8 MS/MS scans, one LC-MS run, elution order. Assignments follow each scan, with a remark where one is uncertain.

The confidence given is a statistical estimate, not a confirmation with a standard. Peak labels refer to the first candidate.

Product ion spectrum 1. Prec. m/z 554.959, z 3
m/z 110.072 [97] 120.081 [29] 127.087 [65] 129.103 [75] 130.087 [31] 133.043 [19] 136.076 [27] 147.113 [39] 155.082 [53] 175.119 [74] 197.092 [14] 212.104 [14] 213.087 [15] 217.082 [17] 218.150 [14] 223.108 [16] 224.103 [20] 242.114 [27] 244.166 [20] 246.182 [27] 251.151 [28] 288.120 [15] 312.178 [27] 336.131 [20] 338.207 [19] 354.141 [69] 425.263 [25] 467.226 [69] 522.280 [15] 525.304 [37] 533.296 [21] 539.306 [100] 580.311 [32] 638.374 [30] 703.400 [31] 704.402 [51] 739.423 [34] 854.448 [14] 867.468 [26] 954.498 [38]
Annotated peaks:
m/z 175.119: y(1)
m/z 312.178: y(2)
m/z 425.263: y(3)
m/z 539.306: y(4)
m/z 638.374: y(5)
m/z 739.423: y(6)
m/z 854.448: y(7)
m/z 217.082: b(2)
m/z 354.141: b(3)
m/z 467.226: b(4)
m/z 580.311: b(5)
m/z 522.280: y(4)-NH3
m/z 336.131: b(3)-H2O
m/z 251.151: int(HL)
m/z 110.072: imm H
Top hit: SEHLIQTDTVNLHR (confidence 0.99)

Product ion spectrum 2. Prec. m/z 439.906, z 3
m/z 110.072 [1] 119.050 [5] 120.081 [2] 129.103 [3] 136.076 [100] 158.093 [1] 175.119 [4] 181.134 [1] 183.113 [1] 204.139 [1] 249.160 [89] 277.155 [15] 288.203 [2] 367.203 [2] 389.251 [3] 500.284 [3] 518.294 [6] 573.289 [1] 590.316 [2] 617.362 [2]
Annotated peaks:
m/z 175.119: y(1)
m/z 288.203: y(2)
m/z 389.251: y(3)
m/z 518.294: y(4)
m/z 617.362: y(5)
m/z 573.289: b(5)
m/z 158.093: y(1)-NH3
m/z 500.284: y(4)-H2O
Top hit: KSLEDQVETLR (confidence 0.90)

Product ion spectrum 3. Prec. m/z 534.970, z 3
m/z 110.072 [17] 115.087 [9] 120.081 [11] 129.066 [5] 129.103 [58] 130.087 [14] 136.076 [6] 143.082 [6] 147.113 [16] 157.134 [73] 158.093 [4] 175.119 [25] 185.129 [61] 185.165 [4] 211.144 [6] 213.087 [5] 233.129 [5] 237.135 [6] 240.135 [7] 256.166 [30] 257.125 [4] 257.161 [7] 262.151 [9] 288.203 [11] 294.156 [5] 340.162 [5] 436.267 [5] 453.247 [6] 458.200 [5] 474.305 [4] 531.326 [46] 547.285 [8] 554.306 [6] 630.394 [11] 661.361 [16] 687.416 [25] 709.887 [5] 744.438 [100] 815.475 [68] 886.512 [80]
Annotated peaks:
m/z 175.119: y(1)
m/z 288.203: y(2)
m/z 554.306: y(4)
m/z 661.361: y(11)^2
m/z 709.887: y(12)^2
m/z 185.129: b(2)
m/z 158.093: y(1)-NH3
m/z 157.134: a(2)
m/z 110.072: imm H
m/z 120.081: imm F
Top hit: LAPPGRNPFVHELR (confidence 0.90)

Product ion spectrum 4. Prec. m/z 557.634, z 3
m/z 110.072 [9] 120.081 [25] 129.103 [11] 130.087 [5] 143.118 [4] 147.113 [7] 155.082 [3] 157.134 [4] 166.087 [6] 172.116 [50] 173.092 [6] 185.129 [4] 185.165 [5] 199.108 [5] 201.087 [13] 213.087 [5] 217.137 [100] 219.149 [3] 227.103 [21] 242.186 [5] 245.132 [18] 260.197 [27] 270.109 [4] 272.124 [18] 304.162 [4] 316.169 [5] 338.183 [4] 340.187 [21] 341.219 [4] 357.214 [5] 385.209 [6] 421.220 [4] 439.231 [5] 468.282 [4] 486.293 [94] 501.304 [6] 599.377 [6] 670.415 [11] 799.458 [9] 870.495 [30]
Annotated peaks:
m/z 147.113: y(1)
m/z 260.197: y(2)
m/z 501.304: y(5)
m/z 129.103: y(1)-H2O
m/z 130.087: y(1)-NH3
m/z 242.186: y(2)-H2O
Top hit: VSGPDLDMNLKGPSLK (confidence 0.60)
Probable second peptide in the scan: MIAEAIPELK/2 at m/z 557.81, with b(2) 245.132, b(3) 316.169, y(4) 486.293, y(5) 599.377, y(6) 670.415, y(7) 799.458, y(8) 870.495

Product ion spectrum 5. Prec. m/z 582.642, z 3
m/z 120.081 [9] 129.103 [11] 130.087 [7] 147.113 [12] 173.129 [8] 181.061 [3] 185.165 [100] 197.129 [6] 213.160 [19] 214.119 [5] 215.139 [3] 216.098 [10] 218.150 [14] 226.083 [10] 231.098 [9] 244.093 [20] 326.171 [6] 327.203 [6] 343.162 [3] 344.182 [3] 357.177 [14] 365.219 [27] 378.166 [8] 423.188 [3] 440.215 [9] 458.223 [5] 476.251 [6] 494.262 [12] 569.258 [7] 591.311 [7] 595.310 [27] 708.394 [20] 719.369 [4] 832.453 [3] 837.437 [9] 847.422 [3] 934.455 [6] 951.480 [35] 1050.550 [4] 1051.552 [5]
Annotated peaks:
m/z 591.311: y(5)
m/z 719.369: y(6)
m/z 832.453: y(7)
m/z 458.223: b(4)
m/z 440.215: b(4)-H2O
m/z 569.258: b(5)-NH3
m/z 173.129: a(2)
Top hit: SLQEQTVQLQSELSR (confidence 0.90)

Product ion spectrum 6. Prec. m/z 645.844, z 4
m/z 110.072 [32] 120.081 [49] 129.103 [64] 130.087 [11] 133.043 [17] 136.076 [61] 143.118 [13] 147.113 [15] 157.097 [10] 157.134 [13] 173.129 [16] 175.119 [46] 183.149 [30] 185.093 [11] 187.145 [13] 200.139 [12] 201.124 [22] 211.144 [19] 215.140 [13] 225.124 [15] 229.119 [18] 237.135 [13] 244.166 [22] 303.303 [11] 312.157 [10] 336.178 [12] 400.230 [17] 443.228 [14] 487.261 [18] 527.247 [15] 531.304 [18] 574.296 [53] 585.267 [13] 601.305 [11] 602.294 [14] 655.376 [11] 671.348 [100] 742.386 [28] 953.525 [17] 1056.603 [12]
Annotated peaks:
m/z 175.119: y(1)
m/z 400.230: y(3)
m/z 487.261: y(4)
m/z 574.296: y(5)
m/z 671.348: y(6)
m/z 336.178: y(6)^2
m/z 742.386: y(7)
m/z 200.139: b(2)
m/z 136.076: imm Y
Top hit: KADGPRPSLDYVELSPLAPSSPQR (confidence 0.90)

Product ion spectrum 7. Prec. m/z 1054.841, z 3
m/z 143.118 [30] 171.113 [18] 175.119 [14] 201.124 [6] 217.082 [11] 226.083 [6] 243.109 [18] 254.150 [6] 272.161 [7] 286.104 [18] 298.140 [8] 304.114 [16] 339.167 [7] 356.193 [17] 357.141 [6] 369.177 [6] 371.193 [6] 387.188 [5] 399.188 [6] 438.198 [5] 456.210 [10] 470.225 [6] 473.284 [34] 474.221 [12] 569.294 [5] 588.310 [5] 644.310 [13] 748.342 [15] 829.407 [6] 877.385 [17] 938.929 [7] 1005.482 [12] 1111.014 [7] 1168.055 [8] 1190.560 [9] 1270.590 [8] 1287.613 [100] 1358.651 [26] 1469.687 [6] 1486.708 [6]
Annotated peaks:
m/z 175.119: y(1)
m/z 473.284: y(4)
m/z 588.310: y(5)
m/z 748.342: y(6)
m/z 877.385: y(7)
m/z 1005.482: y(8)
m/z 1190.560: y(10)
m/z 1287.613: y(11)
m/z 644.310: y(11)^2
m/z 1358.651: y(12)
m/z 1486.708: y(13)
m/z 1111.014: y(19)^2
m/z 171.113: b(2)
m/z 272.161: b(3)
m/z 387.188: b(4)
m/z 474.221: b(5)
m/z 829.407: b(8)
m/z 1270.590: y(11)-NH3
m/z 1469.687: y(13)-NH3
m/z 254.150: b(3)-H2O
m/z 369.177: b(4)-H2O
m/z 456.210: b(5)-H2O
m/z 569.294: b(6)-H2O
m/z 143.118: a(2)
m/z 201.124: int(VT)
m/z 217.082: int(TD)
m/z 243.109: int(NQ)
m/z 286.104: int(TDS-H2O)
m/z 304.114: int(TDS)
m/z 356.193: int(INQ)
Top hit: AVTDSINQLITMC[Carbamidomethyl]TQQAPGQKEC[Carbamidomethyl]DNALR (confidence 0.99)

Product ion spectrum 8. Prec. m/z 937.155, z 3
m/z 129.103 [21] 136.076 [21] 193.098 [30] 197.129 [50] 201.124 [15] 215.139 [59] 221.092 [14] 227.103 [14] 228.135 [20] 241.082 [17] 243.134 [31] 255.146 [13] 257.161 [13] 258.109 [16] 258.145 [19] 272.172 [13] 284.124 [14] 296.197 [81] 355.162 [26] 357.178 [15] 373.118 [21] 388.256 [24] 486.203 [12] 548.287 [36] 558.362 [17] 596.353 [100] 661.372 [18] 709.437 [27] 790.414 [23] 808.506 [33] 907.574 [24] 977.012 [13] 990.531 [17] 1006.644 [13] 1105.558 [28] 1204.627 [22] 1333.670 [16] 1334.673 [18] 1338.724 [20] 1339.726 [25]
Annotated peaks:
m/z 272.172: y(2)
m/z 596.353: y(6)
m/z 709.437: y(7)
m/z 808.506: y(8)
m/z 907.574: y(9)
m/z 1006.644: y(10)
m/z 1338.724: y(13)
m/z 221.092: b(2)
m/z 255.146: y(2)-NH3
m/z 193.098: a(2)
m/z 228.135: int(AGV)
m/z 284.124: int(GPE)
m/z 355.162: int(PEQ)
m/z 373.118: int(PDC[Carbamidomethyl])
m/z 486.203: int(LPDC[Carbamidomethyl])
m/z 136.076: imm Y
m/z 1339.726: y(13) isotope
Top hit: GYLGPEQLPDC[Carbamidomethyl]LKGC[Carbamidomethyl]DVVVIPAGVPR (confidence 0.90)

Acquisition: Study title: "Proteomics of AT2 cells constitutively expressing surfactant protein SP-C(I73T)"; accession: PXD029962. The sample material stems from Mus musculus. Recorded for this sample: strain: C57BL/6J; material: isolated lung alveolar type 2 cells; genotype: Sftpc I73T knock-in with Emc3 deletion in AT2 cells (I73T/CreERT;Emc3 flox/flox). Protease: trypsin. The peptide ions were fragmented by HCD; the mass spectrometer was Q Exactive HF.